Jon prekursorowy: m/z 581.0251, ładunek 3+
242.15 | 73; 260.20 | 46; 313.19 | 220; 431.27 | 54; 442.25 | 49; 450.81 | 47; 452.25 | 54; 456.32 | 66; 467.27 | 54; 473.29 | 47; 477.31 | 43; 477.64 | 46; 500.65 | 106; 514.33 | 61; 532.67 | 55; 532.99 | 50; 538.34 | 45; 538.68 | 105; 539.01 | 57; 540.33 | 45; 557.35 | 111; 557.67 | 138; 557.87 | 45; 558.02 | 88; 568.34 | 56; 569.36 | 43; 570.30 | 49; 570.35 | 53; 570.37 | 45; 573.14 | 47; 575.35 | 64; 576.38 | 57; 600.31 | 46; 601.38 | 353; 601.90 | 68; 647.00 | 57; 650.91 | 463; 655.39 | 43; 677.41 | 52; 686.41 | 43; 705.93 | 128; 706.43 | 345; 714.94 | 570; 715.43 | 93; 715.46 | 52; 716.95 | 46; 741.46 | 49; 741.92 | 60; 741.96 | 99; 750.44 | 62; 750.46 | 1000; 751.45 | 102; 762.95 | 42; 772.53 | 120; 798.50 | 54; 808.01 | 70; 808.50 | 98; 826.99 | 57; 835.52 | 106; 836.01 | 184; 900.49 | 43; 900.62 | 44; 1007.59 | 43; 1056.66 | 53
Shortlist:
- AGIAQVSVDKGLKTLLK (confidence 99%)
PTMs: none
Elemental formula: C78H141N21O23
Bond coverage: 10 of 16
Order not fixed by the main ion series: V8-D9, G11-L15, L16-K17
What each peak is:
242.15 | 73 (b3); 260.20 | 46 (y2); 313.19 | 220 (b4); 431.27 | 54 (unknown); 442.25 | 49 (unknown); 450.81 | 47 (y8++); 452.25 | 54 (unknown); 456.32 | 66 (y4-H2O); 467.27 | 54 (unknown); 473.29 | 47 (unknown); 477.31 | 43 (unknown); 477.64 | 46 (unknown); 500.65 | 106 (y14+++); 514.33 | 61 (unknown); 532.67 | 55 (unknown); 532.99 | 50 (unknown); 538.34 | 45 (y15+++); 538.68 | 105 (unknown); 539.01 | 57 (unknown); 540.33 | 45 (unknown); 557.35 | 111 (y16+++); 557.67 | 138 (unknown); 557.87 | 45 (y10++); 558.02 | 88 (unknown); 568.34 | 56 (unknown); 569.36 | 43 (unknown); 570.30 | 49 (unknown); 570.35 | 53 (unknown); 570.37 | 45 (unknown); 573.14 | 47 (unknown); 575.35 | 64 (precursor-NH3+++); 576.38 | 57 (unknown); 600.31 | 46 (unknown); 601.38 | 353 (y11++); 601.90 | 68 (unknown); 647.00 | 57 (unknown); 650.91 | 463 (y12++); 655.39 | 43 (unknown); 677.41 | 52 (unknown); 686.41 | 43 (unknown); 705.93 | 128 (y13-H2O++); 706.43 | 345 (y13-NH3++); 714.94 | 570 (y13++); 715.43 | 93 (unknown); 715.46 | 52 (unknown); 716.95 | 46 (unknown); 741.46 | 49 (y14-H2O++); 741.92 | 60 (unknown); 741.96 | 99 (y14-NH3++); 750.44 | 62 (unknown); 750.46 | 1000 (y14++); 751.45 | 102 (unknown); 762.95 | 42 (unknown); 772.53 | 120 (y7); 798.50 | 54 (y15-NH3++); 808.01 | 70 (unknown); 808.50 | 98 (unknown); 826.99 | 57 (y16-NH3++); 835.52 | 106 (y16++); 836.01 | 184 (y16++ isotope); 900.49 | 43 (unknown); 900.62 | 44 (y8); 1007.59 | 43 (unknown); 1056.66 | 53 (unknown)

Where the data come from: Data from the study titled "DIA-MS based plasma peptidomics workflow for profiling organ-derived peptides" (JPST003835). Sampled organism(s): Mus musculus. Sample details: material: liver; extract: endogenous peptide extract. Digestion: none; peptides measured without protease treatment. Run on timsTOF HT.